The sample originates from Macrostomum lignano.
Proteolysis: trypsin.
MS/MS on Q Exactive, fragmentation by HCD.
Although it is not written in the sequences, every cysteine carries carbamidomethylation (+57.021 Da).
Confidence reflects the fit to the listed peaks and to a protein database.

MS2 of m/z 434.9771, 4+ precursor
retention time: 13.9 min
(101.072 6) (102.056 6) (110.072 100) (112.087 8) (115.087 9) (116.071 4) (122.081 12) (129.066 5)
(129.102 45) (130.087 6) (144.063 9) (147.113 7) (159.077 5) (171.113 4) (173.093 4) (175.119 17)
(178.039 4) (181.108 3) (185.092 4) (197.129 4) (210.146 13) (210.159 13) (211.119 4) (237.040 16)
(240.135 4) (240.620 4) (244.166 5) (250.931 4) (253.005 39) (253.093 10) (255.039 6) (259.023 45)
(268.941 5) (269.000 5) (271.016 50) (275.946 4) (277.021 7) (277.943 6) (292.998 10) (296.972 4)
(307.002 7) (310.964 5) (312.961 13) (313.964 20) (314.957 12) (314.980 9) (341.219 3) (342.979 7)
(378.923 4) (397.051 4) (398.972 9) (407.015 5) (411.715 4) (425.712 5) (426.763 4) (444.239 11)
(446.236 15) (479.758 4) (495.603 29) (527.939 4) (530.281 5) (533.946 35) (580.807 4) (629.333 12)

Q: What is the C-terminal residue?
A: R, that is, arginine.

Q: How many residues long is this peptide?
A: Number of residues: 16.

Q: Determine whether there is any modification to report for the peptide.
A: No, nothing to report.

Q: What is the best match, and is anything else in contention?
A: HDARPTTAPSTRPSSR (99%)

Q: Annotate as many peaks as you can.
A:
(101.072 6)[?] (102.056 6)[?] (110.072 100)[imm H] (112.087 8)[imm R-17] (115.087 9)[?] (116.071 4)[?] (122.081 12)[?] (129.066 5)[?]
(129.102 45)[?] (130.087 6)[?] (144.063 9)[?] (147.113 7)[?] (159.077 5)[?] (171.113 4)[?] (173.093 4)[?] (175.119 17)[y1]
(178.039 4)[?] (181.108 3)[?] (185.092 4)[?] (197.129 4)[?] (210.146 13)[?] (210.159 13)[?] (211.119 4)[?] (237.040 16)[?]
(240.135 4)[?] (240.620 4)[b4^2] (244.166 5)[?] (250.931 4)[?] (253.005 39)[?] (253.093 10)[b2] (255.039 6)[?] (259.023 45)[?]
(268.941 5)[?] (269.000 5)[?] (271.016 50)[?] (275.946 4)[?] (277.021 7)[?] (277.943 6)[?] (292.998 10)[?] (296.972 4)[?]
(307.002 7)[?] (310.964 5)[?] (312.961 13)[?] (313.964 20)[?] (314.957 12)[?] (314.980 9)[?] (341.219 3)[?] (342.979 7)[?]
(378.923 4)[?] (397.051 4)[?] (398.972 9)[?] (407.015 5)[?] (411.715 4)[?] (425.712 5)[b8^2] (426.763 4)[?] (444.239 11)[y8^2]
(446.236 15)[y4] (479.758 4)[y9^2] (495.603 29)[y14^3] (527.939 4)[?] (530.281 5)[y10^2] (533.946 35)[y15^3] (580.807 4)[y11^2] (629.333 12)[y12^2]